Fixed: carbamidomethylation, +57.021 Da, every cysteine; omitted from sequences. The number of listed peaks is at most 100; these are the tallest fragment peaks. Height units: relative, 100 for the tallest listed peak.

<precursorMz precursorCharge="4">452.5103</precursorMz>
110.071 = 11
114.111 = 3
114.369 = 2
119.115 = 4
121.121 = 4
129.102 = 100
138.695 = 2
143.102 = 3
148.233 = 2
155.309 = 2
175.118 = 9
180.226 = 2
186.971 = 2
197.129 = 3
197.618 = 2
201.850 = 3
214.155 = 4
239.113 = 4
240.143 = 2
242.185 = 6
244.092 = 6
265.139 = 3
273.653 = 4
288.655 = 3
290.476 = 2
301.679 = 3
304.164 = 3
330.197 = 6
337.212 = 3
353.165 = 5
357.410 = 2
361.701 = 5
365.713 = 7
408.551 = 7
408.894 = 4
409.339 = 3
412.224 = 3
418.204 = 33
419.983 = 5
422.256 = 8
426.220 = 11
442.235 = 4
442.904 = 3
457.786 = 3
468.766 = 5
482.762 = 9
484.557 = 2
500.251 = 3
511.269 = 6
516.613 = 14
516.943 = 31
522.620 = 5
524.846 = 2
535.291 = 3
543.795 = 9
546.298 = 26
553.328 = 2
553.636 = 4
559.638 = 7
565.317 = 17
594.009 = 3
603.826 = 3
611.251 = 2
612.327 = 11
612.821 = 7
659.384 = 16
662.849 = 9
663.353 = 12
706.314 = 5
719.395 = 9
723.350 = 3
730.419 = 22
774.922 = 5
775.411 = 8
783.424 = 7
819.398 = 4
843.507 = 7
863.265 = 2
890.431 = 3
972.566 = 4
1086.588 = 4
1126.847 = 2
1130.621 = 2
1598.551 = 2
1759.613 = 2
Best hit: IKQLTHNEIALKNER - near certain, 99%
Theoretical neutral mass: 1806.0112 Da | Intensity explained: 48% | Cleavages seen: 13 of 14 | Observed mass: 1806.012 Da | Stretches of unproven order: N7-E8
Fragment assignments:
mz,ion
110.071,H immonium
175.118,y1
239.113,internal TH
242.185,b2
244.092,internal NE
265.139,y4-NH3^2
273.653,y4^2
304.164,y2
330.197,y5^2
365.713,y6^2
408.551,y10^3
418.204,y3
422.256,y7^2
442.235,y11^3
482.762,b8^2
522.620,y13^3
535.291,y9-NH3^2
543.795,y9^2
546.298,y4
565.317,y14^3
603.826,y10-NH3^2
612.327,y10^2
659.384,y5
662.849,y11^2
663.353,y11^2 13C
719.395,y12^2
730.419,y6
774.922,y13-NH3^2
783.424,y13^2
843.507,y7
1086.588,y9
1130.621,b10-H2O

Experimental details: Sample details: organism: Phaeodactylum tricornutum; material: cells. Protein digestion was performed with trypsin. Instrument: LTQ Orbitrap Velos.